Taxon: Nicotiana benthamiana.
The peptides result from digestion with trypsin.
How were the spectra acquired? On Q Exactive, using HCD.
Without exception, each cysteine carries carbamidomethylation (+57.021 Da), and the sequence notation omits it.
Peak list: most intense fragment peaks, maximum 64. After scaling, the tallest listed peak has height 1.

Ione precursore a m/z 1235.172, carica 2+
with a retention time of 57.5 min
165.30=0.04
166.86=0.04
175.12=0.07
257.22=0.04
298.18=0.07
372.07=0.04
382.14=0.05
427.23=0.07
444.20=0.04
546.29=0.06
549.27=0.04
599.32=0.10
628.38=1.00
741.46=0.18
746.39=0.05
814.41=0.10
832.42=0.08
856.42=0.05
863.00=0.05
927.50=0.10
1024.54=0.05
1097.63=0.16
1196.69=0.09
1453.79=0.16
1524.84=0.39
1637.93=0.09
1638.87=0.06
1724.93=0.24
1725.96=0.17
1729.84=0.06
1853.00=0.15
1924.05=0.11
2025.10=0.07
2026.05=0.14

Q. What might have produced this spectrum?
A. {"PVTFTAQSIAQEVENLIPSGLVR": "99%"}

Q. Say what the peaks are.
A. 175.12 y1, 628.38 y6, 741.46 y7, 1097.63 y10, 1196.69 y11, 1453.79 y13, 1524.84 y14, 1637.93 y15, 1724.93 y16, 1853.00 y17, 1924.05 y18, 2025.10 y19, 298.18 b3, 546.29 b5, 832.42 b8, 2026.05 b19, 427.23 b4-18, 599.32 b6-18, 814.41 b8-18, 927.50 b9-18

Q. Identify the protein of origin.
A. Glycine cleavage system P protein (LOC104243601, A0A1U7YE93, Nicotiana sylvestris), residues 520 to 542 (not unique: other genes encoding it, 2).